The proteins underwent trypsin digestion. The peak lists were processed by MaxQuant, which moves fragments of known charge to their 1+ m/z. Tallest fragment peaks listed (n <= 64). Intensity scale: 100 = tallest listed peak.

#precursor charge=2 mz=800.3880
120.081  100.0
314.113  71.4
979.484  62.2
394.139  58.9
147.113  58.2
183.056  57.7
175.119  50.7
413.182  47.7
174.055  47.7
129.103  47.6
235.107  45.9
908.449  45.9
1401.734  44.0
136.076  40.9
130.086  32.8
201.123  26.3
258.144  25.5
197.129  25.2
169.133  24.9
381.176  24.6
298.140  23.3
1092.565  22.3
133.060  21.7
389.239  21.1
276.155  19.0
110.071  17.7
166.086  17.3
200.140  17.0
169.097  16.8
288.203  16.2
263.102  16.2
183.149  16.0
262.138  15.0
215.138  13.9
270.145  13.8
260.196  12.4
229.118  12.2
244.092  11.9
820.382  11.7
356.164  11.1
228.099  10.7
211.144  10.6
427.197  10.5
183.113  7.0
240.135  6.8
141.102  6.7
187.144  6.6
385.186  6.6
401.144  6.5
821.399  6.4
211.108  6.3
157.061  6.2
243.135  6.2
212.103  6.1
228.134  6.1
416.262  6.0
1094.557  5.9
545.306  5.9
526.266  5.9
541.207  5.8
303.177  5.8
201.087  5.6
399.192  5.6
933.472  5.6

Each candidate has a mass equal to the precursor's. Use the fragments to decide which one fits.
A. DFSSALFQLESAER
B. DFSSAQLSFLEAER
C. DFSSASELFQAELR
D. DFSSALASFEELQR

D, that is, DFSSALASFEELQR.

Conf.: firm, 99%
Labelled peaks: y1 (175.119) | y2 (303.177) | y3 (416.262) | y4 (545.306) | y7 (908.449) | y8 (979.484) | y9 (1092.565) | b2 (263.102) | a2 (235.107) | immonium F (120.081)